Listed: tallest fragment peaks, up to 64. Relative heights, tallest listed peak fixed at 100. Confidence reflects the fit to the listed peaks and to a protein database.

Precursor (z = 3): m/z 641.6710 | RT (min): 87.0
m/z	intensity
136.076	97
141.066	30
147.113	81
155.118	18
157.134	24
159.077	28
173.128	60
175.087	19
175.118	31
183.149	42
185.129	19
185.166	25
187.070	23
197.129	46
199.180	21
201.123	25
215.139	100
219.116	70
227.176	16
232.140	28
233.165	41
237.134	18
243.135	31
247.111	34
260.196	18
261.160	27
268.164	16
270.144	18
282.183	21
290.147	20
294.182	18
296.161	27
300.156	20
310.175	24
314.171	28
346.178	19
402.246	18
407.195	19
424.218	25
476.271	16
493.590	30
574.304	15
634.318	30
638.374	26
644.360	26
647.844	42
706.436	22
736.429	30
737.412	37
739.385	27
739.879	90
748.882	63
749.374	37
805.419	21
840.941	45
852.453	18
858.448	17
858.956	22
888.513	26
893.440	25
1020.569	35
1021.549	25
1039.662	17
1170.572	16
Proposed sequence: EIALW(+15.99)FRPEELVNYK (prob. 0.90)
PTMs: oxidation on W5
Theoretical neutral mass: 1921.9938 Da
Mass error: -1.4 ppm
Intensity explained: 35%
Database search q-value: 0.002
Measured neutral mass: 1921.991 Da
Marked peaks: {"136.076": "immonium Y", "147.113": "y1", "215.139": "a2", "243.135": "b2", "296.161": "b3-18", "310.175": "y2", "314.171": "b3", "407.195": "y3-17", "424.218": "y3", "574.304": "y9^2", "647.844": "y10^2", "739.879": "y11-18^2", "748.882": "y11^2", "805.419": "y12^2", "840.941": "y13^2"}

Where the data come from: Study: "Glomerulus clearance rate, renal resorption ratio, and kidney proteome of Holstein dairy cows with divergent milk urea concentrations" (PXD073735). Sampled organism(s): Bos taurus. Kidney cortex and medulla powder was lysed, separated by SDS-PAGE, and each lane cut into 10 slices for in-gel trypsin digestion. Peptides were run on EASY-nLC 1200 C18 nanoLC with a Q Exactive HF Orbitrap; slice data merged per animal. Recorded for this sample: strain: German Holstein; material: kidney cortex and medulla; medium: total mixed ration, 15% crude protein. Protein digestion was performed with trypsin. Measurements were performed with Q Exactive HF as the instrument.